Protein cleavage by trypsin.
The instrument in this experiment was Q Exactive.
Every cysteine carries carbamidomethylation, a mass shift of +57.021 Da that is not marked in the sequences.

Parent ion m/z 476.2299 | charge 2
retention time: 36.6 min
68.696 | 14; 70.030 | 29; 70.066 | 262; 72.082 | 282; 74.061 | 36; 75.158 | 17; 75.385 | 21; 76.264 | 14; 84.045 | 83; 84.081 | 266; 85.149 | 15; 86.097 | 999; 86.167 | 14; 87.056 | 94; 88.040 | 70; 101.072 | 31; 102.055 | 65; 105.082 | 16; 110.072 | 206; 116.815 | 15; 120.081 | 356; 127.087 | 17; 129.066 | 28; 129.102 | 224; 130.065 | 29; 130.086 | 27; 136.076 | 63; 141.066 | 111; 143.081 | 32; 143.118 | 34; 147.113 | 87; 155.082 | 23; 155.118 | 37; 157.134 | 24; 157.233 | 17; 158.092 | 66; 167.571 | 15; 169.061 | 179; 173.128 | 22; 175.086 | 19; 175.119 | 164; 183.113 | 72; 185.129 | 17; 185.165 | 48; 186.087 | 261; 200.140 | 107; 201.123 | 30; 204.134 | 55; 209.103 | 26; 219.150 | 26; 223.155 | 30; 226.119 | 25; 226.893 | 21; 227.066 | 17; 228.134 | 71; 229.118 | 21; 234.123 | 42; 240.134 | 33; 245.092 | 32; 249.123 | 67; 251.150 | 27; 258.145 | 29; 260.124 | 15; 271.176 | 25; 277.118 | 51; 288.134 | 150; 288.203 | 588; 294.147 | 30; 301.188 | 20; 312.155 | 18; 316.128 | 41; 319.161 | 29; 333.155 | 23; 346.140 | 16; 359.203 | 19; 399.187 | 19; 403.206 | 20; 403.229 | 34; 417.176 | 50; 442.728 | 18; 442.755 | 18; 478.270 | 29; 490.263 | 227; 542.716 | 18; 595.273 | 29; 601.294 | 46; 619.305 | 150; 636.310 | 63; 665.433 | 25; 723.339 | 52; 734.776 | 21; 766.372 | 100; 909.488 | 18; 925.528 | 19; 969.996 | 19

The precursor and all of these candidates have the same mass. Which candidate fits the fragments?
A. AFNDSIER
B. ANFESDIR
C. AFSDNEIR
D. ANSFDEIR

B, peptide ANFESDIR. The b and y ions that match come to 3 for A, 8 for B, 2 for C and 4 for D.

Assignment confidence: 99%
Fragment matches:
84.05,Imm-E-H2O
86.10,Imm-L/I
87.06,Imm-N
88.04,Imm-D
102.06,Imm-E
120.08,Imm-F
158.09,a2
169.06,b2-NH3
175.12,y1
186.09,b2
201.12,internal-DI-CO
229.12,internal-DI
249.12,internal-FE-CO
271.18,y2-NH3
277.12,internal-FE
288.20,y2
316.13,b3-NH3
333.16,b3
403.23,y3
490.26,y4
601.29,y5-H2O
619.31,y5
766.37,y6